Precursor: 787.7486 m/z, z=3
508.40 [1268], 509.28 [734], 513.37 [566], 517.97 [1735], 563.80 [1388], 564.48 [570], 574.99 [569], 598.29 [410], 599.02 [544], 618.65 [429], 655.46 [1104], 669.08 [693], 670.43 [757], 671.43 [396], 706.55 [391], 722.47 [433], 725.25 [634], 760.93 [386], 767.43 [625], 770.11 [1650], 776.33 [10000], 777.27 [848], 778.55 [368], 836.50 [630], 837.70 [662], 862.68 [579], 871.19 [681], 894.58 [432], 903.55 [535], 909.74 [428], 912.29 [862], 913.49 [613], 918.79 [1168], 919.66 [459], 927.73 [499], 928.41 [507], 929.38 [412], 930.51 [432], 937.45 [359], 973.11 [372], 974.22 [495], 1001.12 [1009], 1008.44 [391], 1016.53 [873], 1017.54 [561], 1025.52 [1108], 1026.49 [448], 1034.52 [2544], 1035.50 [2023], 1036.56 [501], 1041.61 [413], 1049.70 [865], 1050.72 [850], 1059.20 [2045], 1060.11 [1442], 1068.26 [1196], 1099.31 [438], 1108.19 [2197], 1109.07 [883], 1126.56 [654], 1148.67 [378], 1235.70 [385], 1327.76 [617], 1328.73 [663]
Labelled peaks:
y4 508.40
y6 +TI 722.47
y7 +N 836.50
y8 +T 937.45
y9 +P 1034.52
y9++ 517.97
y10 +N 1148.67
y11 +S 1235.70
y20++ 1068.26
b7 670.43
b9 +NQ 912.29
b10 +L 1025.52
b11 +T 1126.56
b11++ 563.80
b13 +SN 1327.76
b19++ 1001.12
b21++ +DV 1108.19
y9-H2O 1016.53
b13-H2O++ 655.46
b20-H2O++ 1049.70
b7 isotope 671.43
b9 isotope 913.49
b10 isotope 1026.49
y9 isotope 1035.50
Likeliest peptide: LIGDSALNQLTSNPTNTIFDVK
Match confidence: very high
Elemental formula: C103H169N27O36 | Precursor error: +0.7 ppm | Share of listed intensity explained: 40% | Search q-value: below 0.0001 | Precursor neutral mass: 2360.224 Da | Order taken from the database: G3-L7, N8-Q9, T17-I18, D20-V21

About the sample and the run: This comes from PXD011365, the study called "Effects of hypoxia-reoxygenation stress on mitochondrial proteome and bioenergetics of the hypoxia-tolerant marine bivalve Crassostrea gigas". This sample is of Magallana gigas origin. Experimental condition: material: gill mitochondria; extract: phosphoprotein-enriched mitochondrial proteins. Digestion protease: trypsin. Expect fragment mass errors of up to 0.5 m/z.